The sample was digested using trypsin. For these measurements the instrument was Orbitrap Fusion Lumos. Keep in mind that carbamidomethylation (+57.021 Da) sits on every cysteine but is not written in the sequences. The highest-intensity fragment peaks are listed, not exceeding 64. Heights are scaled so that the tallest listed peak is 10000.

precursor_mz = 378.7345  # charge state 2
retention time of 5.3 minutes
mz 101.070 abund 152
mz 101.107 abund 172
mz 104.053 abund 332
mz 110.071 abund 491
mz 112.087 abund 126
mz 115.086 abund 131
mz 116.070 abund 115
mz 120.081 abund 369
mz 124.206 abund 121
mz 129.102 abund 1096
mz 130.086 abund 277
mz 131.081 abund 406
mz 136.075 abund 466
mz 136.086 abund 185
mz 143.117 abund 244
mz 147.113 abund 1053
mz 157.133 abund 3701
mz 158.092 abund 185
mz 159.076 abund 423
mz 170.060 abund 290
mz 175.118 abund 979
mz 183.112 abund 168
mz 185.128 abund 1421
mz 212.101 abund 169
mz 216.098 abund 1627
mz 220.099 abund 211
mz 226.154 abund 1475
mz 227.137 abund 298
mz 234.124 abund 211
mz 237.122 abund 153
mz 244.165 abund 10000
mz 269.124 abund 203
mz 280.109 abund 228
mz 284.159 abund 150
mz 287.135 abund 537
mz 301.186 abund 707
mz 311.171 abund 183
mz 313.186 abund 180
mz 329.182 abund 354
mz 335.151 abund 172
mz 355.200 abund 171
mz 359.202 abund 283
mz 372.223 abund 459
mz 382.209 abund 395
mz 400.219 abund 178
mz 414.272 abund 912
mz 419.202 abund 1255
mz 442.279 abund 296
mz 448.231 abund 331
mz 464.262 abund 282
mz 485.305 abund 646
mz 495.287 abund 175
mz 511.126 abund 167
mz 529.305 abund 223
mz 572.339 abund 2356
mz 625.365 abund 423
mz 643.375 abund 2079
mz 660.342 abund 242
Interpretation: LASAGLPK (secure, 99%)
Modifications: none; Theoretical neutral mass: 755.4541 Da; Error: +0.4 ppm; Bond coverage: 7 of 7; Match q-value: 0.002; Observed mass: 755.454 Da
Peaks accounted for:
  101.107 immonium K
  129.102 y1-18
  130.086 y1-17
  131.081 internal AS-28
  147.113 y1
  157.133 a2
  159.076 internal AS
  185.128 b2
  216.098 internal SAG
  226.154 y2-18
  227.137 y2-17
  244.165 y2
  287.135 internal ASAG
  313.186 y7-18^2
  329.182 internal SAGL
  372.223 a5
  382.209 b5-18
  400.219 b5
  414.272 y4
  485.305 y5
  495.287 b6-18
  572.339 y6
  625.365 y7-18
  643.375 y7